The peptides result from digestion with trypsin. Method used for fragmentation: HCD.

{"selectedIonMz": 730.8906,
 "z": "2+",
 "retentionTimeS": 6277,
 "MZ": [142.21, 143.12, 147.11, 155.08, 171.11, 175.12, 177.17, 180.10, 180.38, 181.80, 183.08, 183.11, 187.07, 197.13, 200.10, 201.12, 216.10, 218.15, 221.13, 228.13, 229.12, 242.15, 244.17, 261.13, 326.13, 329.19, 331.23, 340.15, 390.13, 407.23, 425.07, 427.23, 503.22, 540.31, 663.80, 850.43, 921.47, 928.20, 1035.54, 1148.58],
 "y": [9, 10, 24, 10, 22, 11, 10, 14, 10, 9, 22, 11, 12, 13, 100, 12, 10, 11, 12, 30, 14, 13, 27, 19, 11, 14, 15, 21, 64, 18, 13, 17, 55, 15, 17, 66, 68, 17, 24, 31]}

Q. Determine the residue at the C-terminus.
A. Residue: lysine (K).

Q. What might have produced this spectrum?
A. AQLNLASDLQYPK
Confidence: almost certain

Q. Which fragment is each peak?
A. b2 = 200.10, y8 = 921.47, y7 = 850.43, y10 = 1148.58, int. LN = 228.13, y2 = 244.17, y1 = 147.11, b2-17 = 183.08, y3 = 407.23, b4 = 427.23, b5 = 540.31, int. DL = 229.12, int. QL = 242.15, int. DL-28 = 201.12

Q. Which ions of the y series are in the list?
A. y1, y2, y3, y7, y8 and y10.

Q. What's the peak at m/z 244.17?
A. m/z 244.17: y2, the last 2 residues (PK), charge 1+.

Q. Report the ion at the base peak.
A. At m/z 200.10: b2, corresponding to the first 2 residues (AQ), charge 1+.

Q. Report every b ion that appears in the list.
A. b2, b4 and b5.